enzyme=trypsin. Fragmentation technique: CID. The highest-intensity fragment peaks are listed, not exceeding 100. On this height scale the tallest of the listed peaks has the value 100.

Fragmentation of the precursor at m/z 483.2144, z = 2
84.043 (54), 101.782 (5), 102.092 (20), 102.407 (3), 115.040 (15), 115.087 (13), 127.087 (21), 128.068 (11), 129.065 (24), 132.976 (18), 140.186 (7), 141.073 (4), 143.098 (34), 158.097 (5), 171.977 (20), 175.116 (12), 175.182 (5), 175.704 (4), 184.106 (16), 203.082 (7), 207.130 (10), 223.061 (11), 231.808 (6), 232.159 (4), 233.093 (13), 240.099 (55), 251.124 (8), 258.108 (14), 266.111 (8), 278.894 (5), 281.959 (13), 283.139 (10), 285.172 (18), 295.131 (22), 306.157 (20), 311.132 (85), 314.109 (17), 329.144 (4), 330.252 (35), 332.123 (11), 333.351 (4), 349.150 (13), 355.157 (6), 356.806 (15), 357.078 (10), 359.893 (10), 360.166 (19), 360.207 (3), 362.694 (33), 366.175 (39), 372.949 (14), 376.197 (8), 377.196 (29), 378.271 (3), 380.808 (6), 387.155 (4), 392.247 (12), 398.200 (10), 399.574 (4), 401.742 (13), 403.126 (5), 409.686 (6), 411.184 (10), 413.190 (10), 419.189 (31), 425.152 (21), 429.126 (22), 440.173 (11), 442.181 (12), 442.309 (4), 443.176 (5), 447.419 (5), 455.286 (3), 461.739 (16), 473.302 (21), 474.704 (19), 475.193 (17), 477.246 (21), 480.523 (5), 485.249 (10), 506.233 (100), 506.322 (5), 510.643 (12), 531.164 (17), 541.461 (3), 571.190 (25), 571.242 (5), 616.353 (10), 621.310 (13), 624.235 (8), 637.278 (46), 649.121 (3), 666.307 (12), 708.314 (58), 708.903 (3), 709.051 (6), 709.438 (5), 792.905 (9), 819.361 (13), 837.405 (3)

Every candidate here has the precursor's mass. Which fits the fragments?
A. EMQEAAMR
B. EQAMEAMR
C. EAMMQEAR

It's B: EQAMEAMR.

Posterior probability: 0.99
Fragment annotation: 84.04 -> Imm-E-H2O, 175.12 -> y1, 240.10 -> b2-H2O, 258.11 -> b2, 306.16 -> y2, 311.13 -> b3-H2O, 329.14 -> b3, 332.12 -> int(AME), 360.17 -> y3-NH3, 377.20 -> y3, 409.69 -> y7-H2O 2+, 506.23 -> y4, 637.28 -> y5, 708.31 -> y6